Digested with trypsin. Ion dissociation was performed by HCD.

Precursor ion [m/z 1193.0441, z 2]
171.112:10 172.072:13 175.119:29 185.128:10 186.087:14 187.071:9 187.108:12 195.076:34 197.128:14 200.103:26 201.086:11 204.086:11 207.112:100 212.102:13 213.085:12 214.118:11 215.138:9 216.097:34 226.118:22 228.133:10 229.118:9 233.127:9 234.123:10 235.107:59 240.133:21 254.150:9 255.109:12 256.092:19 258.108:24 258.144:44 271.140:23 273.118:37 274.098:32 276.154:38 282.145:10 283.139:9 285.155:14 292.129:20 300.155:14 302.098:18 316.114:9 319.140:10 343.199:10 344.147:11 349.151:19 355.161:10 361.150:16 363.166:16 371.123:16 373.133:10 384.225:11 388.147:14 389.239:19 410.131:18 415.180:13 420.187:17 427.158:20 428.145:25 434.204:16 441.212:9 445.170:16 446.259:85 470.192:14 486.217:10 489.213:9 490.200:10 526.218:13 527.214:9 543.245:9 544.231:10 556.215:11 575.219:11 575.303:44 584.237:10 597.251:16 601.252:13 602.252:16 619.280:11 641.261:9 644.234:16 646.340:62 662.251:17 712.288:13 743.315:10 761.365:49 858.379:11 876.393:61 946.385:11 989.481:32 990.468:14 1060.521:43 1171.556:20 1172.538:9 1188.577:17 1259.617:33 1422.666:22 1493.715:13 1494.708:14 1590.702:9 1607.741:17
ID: SFGNTGDVNAYAQAIDDAEGLEK
Confidence: 0.99
Elemental formula: C101H153N27O40 | Monoisotopic mass: 2384.0768 Da | Bonds covered: 17 of 22 | Order taken from the database: S1-F2, T5-V8, E22-K23
Matched peaks: int(GL) = 171.11; int(GN) = 172.07; int(AI) = 185.13; int(NA) = 186.09; int(DA) = 187.07; int(AQ) = 200.10; int(AE) = 201.09; a2+ = 207.11; int(VN) = 214.12; int(NT) = 216.10; int(ID) = 229.12; b2+ = 235.11; int(GNT-H2O) = 255.11; int(AEG) = 258.11; y2-H2O+ = 258.14; int(AQA) = 271.14; int(GNT) = 273.12; y2+ = 276.15; int(VNA) = 285.16; b3+ = 292.13; int(AID) = 300.16; int(DDA) = 302.10; int(DAE) = 316.11; int(FGN) = 319.14; int(IDD) = 344.15; int(NAY) = 349.15; int(YAQ) = 363.17; int(DAEG) = 373.13; int(AQAI) = 384.23; int(NTGD) = 388.15; y3+ = 389.24; int(AIDD) = 415.18; int(FGNT) = 420.19; int(AYAQ) = 434.20; y4+ = 446.26; b5-H2O+ = 489.21; b5-NH3+ = 490.20; y5+ = 575.30; y6+ = 646.34; b7-NH3+ = 662.25; y7+ = 761.37; y8-H2O+ = 858.38; y8+ = 876.39; b10-NH3+ = 946.39; y9+ = 989.48; y19++ = 990.47; y10+ = 1060.52; y11-NH3+ = 1171.56; y11+ = 1188.58; y12+ = 1259.62; y13+ = 1422.67; y14+ = 1493.72; y14+ M+1 = 1494.71; y15-NH3+ = 1590.70; y15+ = 1607.74